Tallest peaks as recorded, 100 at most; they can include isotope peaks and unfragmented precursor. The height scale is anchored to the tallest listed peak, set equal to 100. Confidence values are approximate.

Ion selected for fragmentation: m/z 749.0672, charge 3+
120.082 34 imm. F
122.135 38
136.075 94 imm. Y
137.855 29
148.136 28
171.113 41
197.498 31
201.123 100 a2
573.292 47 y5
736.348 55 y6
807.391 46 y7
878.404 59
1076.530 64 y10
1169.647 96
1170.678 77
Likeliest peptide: DLNLLRPIYAPTAAYGHFGR (uncertain)
Measured neutral mass: 2244.180 Da

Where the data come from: Biological source: Mycobacterium tuberculosis. Experimental condition: material: cells; medium: Middlebrook 7H9 with OADC; extract: whole-cell lysate, in-gel trypsin digest. Proteolysis: trypsin. Spectra from Q Exactive.